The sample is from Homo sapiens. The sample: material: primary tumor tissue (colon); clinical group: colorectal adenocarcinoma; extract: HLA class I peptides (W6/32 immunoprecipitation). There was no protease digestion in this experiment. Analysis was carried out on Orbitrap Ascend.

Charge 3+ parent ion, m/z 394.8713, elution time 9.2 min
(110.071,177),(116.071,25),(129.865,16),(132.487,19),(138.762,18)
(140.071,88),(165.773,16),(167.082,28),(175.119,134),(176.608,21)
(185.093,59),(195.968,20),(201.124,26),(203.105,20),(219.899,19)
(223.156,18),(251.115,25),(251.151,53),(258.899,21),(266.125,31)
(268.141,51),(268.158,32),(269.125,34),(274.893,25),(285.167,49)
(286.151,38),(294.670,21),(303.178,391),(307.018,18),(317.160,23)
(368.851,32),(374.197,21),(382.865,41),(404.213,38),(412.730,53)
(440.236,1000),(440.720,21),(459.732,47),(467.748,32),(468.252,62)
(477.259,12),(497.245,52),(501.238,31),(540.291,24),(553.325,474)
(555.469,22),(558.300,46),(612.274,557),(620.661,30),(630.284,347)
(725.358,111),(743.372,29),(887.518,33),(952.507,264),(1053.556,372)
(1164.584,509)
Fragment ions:
110.071  immonium H
175.119  y1
203.105  a2
223.156  internal-IH-CO
251.151  internal-IH
266.125  internal-HQ
285.167  y2-H2O
286.151  y2-NH3
303.178  y2
404.213  y6-NH3^2+
412.730  y6^2+
440.236  y3
440.720  b7^2+
467.748  y7-H2O^2+
497.245  b4-H2O
501.238  internal-TQRD
553.325  y4
612.274  b5-H2O
630.284  b5
725.358  b6-H2O
743.372  b6
952.507  y7
1053.556  y8
Sequences that fit:
1. ETQRDIHQR, confident
Mods: none
Molecular formula: C47H79N19O17
Explained intensity: 74%
Observed mass: 1181.592 Da
Order not fixed by the main ion series: R4-D5